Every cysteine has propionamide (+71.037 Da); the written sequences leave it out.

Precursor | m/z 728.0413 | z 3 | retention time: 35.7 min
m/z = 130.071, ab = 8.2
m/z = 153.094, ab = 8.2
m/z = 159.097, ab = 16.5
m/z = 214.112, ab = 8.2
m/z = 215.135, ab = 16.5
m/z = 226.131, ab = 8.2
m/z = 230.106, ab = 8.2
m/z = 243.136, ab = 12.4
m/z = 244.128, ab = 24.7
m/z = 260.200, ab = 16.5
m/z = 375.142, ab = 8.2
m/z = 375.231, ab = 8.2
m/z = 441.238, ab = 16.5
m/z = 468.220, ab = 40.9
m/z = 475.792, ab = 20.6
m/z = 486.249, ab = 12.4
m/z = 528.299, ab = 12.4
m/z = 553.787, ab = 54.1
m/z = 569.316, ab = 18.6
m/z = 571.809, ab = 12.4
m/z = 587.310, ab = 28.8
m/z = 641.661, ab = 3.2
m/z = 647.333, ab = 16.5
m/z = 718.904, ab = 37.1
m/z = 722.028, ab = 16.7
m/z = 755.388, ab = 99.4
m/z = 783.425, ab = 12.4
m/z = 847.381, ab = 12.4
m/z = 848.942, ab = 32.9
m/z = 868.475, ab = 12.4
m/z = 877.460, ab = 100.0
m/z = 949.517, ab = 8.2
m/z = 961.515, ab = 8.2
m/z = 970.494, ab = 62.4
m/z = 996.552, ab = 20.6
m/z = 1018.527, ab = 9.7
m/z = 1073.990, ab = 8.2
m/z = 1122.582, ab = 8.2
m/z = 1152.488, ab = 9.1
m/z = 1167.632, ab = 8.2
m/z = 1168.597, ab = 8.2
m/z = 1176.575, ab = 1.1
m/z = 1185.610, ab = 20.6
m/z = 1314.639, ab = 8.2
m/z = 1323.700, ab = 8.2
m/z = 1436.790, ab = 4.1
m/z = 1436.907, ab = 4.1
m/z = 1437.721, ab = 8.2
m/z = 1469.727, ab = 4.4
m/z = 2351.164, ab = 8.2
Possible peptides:
1. EIWGMEPTLEKIPAPDDKI: secure
Modifications: none | Calculated monoisotopic mass: 2181.1028 Da | Error: -0.3 ppm | Intensity explained: 61% | Measured neutral mass: 2181.102 Da
Ion assignments: 260.200 (y2) | 375.231 (y3) | 587.310 (y5) | 755.388 (y7) | 868.475 (y8) | 1436.790 (y13) | 718.904 (y13++) | 783.425 (y14++) | 848.942 (y15++) | 877.460 (y16++) | 970.494 (y17++) | 647.333 (y17+++) | 243.136 (b2) | 1314.639 (b11) | 1018.527 (y18-NH3++) | 468.220 (b4-H2O) | 722.028 (p-H2O+++) | 244.128 (DK internal) | 441.238 (EPTL internal)

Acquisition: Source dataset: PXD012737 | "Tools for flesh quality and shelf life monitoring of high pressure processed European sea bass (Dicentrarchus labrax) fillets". Organism(s): Dicentrarchus labrax. Sample conditions: run type: pooled QC. Digestion enzyme: trypsin. Spectra from TripleTOF 5600.